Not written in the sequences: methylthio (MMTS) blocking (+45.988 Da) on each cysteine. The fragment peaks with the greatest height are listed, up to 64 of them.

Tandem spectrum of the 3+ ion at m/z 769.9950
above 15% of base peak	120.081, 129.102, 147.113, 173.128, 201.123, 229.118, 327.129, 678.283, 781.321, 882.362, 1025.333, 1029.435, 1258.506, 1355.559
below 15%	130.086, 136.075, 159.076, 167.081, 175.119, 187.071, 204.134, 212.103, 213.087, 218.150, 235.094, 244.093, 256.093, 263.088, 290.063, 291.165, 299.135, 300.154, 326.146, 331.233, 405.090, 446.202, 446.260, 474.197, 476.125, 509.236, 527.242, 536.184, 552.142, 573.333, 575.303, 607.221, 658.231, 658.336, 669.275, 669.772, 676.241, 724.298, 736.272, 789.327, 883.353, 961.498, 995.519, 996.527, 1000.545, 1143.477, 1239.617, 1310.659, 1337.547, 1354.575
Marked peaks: [(147.11, "y1+ +K"), (218.15, "y2+ +A"), (331.23, "y3+ +L"), (446.26, "y4+ +D"), (575.30, "y5+ +E"), (724.30, "y6+ +C"), (781.32, "y7+ +G"), (882.36, "y8+ +T"), (1029.44, "y9+ +F"), (1143.48, "y10+ +N"), (1354.58, "y12+ +PN"), (201.12, "b2+ +TV"), (129.10, "y1-H2O+"), (130.09, "y1-NH3+"), (1337.55, "y12-NH3+"), (669.28, "y12-NH3++"), (527.24, "b6-H2O+"), (676.24, "b7-H2O+"), (789.33, "b8-H2O+"), (173.13, "a2+"), (159.08, "int GT"), (187.07, "int AD"), (212.10, "int PN"), (229.12, "int DL"), (235.09, "int CL-CO"), (244.09, "int ADG"), (263.09, "int CL"), (300.15, "int DLA"), (326.15, "int PNN"), (120.08, "F immonium"), (669.77, "y12-NH3++ isotope")]
ID: TVADGTCLFPNNFTGCEDLAK 99%
Formula: C97H150N24O33S4
Theoretical neutral mass: 2306.9680 Da
Precursor mass error: -2.1 ppm
From protein: Photosystem I reaction center subunit N, chloroplastic (AXG93_2779s1190, A0A176W4N1)

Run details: Organism: Marchantia polymorpha. The digesting enzyme was trypsin. Instrument: Orbitrap Exploris 480 (fragmentation by HCD).